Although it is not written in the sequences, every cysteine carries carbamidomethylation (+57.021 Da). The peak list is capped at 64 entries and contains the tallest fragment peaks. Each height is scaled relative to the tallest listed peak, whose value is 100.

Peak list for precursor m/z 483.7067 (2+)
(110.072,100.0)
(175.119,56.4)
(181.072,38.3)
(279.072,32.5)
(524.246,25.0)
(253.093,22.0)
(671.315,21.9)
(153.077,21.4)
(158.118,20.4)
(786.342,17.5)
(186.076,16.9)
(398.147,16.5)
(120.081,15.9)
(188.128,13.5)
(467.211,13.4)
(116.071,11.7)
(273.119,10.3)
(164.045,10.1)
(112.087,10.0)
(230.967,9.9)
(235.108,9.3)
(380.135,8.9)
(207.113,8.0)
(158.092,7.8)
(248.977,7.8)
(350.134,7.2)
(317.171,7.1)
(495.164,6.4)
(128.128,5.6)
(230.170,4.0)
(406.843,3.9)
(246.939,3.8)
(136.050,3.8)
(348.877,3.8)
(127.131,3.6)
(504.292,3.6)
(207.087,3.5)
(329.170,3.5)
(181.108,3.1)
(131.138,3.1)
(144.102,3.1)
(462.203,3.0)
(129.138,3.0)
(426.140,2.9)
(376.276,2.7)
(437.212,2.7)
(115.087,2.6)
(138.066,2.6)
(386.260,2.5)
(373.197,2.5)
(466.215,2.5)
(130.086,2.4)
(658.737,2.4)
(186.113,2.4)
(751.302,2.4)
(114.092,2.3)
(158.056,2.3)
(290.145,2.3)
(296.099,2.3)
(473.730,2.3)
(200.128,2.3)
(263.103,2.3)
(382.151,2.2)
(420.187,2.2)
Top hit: (+43.01)-HDFSFDR (secure)
PTMs: carbamylation on the N-terminus; Precursor error: -0.3 ppm; Explained intensity: 55%; Protein match: Kinesin-like protein KIFC1 (KIFC1, Q9BW19); Location: 370-376; Precursor neutral mass: 965.399 Da; Order not fixed by the main ion series: none
Matched peaks:
  110.072 immonium H
  175.119 y1
  181.072 b1
  524.246 y4
  671.315 y5
  153.077 a1
  786.342 y6
  120.081 immonium F
  273.119 y2-NH3
  112.087 immonium R-NH3
  235.108 internal FS
  207.113 internal FS-CO
  158.092 y1-NH3
  350.134 internal DFS
  437.212 y3
  290.145 y2
  296.099 b2
  263.103 internal DF
  420.187 y3-NH3

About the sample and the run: The sample derives from Homo sapiens. Experimental condition: strain: U1810; material: lung cancer cell line cells; time: 32 h after transfection; method: TMT-10plex, HiRIEF, Q Exactive. Enzyme used for proteolysis: trypsin. Tandem mass spectra were obtained by HCD.